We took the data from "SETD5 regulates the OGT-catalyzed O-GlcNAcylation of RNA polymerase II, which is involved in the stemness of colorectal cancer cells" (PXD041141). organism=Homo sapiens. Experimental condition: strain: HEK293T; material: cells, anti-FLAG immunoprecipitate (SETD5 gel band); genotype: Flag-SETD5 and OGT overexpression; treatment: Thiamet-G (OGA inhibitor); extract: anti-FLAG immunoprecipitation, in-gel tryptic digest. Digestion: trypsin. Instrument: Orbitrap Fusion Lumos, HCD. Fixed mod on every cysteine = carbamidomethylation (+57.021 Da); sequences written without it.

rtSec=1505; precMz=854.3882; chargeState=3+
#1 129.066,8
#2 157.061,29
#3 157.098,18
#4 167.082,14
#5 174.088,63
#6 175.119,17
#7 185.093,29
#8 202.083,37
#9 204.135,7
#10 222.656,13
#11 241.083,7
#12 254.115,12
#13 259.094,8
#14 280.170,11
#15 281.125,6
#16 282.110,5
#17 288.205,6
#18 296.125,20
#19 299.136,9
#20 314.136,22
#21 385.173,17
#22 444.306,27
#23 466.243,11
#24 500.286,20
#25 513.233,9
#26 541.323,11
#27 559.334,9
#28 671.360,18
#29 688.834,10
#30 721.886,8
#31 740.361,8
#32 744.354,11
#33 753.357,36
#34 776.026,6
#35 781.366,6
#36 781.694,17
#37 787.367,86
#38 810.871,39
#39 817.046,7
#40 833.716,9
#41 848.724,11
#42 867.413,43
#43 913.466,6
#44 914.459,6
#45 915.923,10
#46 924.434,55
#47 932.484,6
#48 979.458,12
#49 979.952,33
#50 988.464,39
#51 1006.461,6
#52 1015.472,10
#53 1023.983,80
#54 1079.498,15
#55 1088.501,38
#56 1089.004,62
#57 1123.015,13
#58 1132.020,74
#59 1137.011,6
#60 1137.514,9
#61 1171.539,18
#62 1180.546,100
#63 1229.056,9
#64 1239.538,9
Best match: NSPSEAQNLDENTTEGWEN[Deamidated]RIR 99%
PTMs: deamidation on N19
Molecular formula: C104H161N33O43
Monoisotopic mass: 2560.1426 Da
Precursor error: +0.1 ppm
Bonds covered: 15 of 21
Protein match: Histone-lysine N-methyltransferase SETD5 (SETD5, Q9C0A6)
Position in protein: 190-211
Measured neutral mass: 2560.143 Da
Order not shown by the fragments: N1-S2, N12-E15, G16-E18
Explained peaks:
m/z 1180.546: y20++
m/z 787.367: y20+++
m/z 1023.983: y17++
m/z 1132.020: y19++
m/z 174.088: a2+
m/z 1089.004: y18++ iso1
m/z 924.434: y15++
m/z 867.413: y14++
m/z 810.871: y13++
m/z 988.464: y16++
m/z 1088.501: y18++
m/z 202.083: b2+
m/z 753.357: y12++
m/z 979.952: y16-NH3++
m/z 185.093: internal-SP
m/z 444.306: y3+
m/z 314.136: internal-PSE
m/z 296.125: internal-PSE-H2O
m/z 1171.539: y20-H2O++
m/z 157.098: internal-SP-CO
m/z 385.173: internal-PSEA
m/z 175.119: y1+
m/z 1079.498: y18-H2O++
m/z 167.082: internal-SP-H2O
m/z 222.656: y3++
m/z 1123.015: y19-H2O++
m/z 979.458: y16-H2O++
m/z 848.724: precursor-NH3+++
m/z 280.170: y4++
m/z 466.243: y7++
m/z 541.323: y4-H2O+
m/z 744.354: y12-H2O++
m/z 1015.472: y17-NH3++
m/z 915.923: y15-NH3++
m/z 688.834: y11++
m/z 559.334: y4+
m/z 299.136: b3+
m/z 513.233: internal-PSEAQ
m/z 914.459: y7-NH3+
m/z 281.125: b3-H2O+
m/z 288.205: y2+
m/z 913.466: y7-H2O+
m/z 282.110: b3-NH3+